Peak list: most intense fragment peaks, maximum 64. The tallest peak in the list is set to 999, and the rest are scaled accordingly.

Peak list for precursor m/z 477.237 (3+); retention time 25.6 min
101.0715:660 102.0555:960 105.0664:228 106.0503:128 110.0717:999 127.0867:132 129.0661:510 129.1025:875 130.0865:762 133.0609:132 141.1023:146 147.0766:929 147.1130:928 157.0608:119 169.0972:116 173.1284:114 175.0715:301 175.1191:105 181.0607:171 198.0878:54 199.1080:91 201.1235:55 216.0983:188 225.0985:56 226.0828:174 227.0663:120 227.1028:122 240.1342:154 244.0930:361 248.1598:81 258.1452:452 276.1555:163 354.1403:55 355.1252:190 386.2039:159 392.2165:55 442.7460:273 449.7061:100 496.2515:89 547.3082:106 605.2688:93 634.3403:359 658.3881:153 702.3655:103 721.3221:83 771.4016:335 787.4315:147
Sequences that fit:
1) SSQDQLHSASLEK - 99%
Calculated mass: 1428.6845 Da | Backbone bonds with an ion: 7 of 12 | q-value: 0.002 | Protein: Amyloid beta A4 precursor protein-binding family B member 1-interacting protein (APBB1IP, F6WE40) | Protein's organism: Equus caballus | Neutral mass: 1428.689 Da | Peptide ends: one end was not made by the enzyme | Order not fixed by the main ion series: Q3-Q5, A9-L11
Identified fragments: 101.0715 imm Q; 102.0555 imm E; 110.0717 imm H; 129.1025 y1-H2O; 130.0865 y1-NH3; 147.0766 a2; 147.1130 y1; 157.0608 b2-H2O; 173.1284 int SL-CO; 175.0715 b2; 198.0878 int SQ-H2O; 201.1235 int SL; 216.0983 int SQ; 225.0985 int HS; 244.0930 int QD; 258.1452 y2-H2O; 276.1555 y2; 386.2039 y7²⁺; 442.7460 y8²⁺; 547.3082 y5; 634.3403 y6; 771.4016 y7

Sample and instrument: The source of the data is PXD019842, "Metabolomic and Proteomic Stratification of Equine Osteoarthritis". The specimen is from Equus caballus. Conditions of this sample: material: synovial fluid; extract: ProteoMiner depleted. The enzyme used for digestion was trypsin. These spectra were measured on Q Exactive.